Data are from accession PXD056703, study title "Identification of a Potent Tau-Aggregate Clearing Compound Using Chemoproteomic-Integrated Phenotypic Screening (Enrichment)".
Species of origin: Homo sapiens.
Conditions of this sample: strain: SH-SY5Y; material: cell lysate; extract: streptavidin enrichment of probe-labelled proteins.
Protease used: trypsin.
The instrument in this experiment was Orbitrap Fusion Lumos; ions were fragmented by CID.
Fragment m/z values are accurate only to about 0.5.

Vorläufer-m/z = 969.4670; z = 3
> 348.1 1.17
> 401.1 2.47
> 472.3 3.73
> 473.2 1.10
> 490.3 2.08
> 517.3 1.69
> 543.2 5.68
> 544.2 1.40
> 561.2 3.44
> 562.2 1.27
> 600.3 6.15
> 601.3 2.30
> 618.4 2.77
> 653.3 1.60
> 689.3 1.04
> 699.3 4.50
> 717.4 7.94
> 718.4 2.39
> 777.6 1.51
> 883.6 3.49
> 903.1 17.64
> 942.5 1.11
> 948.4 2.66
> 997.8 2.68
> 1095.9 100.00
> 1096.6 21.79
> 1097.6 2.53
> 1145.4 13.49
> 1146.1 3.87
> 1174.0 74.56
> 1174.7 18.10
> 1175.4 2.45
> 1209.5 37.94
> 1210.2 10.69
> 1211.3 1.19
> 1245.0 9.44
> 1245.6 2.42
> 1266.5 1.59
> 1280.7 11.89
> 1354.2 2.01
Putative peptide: SIM[Oxidation]AAAGVPVVEGYHGEDQSDQC[Carbamidomethyl]LK[TMT6plex] - 90%
Mass error: +0.1 ppm
Backbone bonds with an ion: 8 of 24
Protein: Methylcrotonoyl-CoA carboxylase subunit alpha, mitochondrial (MCCC1, Q96RQ3)
Location: 168-192
Species: Homo sapiens
Measured neutral mass: 2905.379 Da
Peak labels:
1095.9  y17++
1174.0  y19++
1209.5  b23++ or y20++
903.1  y23+++
1145.4  y18++
1245.0  y21++
717.4  b8
543.2  b6-H2O
699.3  b8-H2O
883.6  y13++
561.2  b6
618.4  b7
997.8  y15++
401.1  b4-H2O
718.4  b8 iso1
544.2  b6-H2O iso1
562.2  b6 iso1
348.1  b3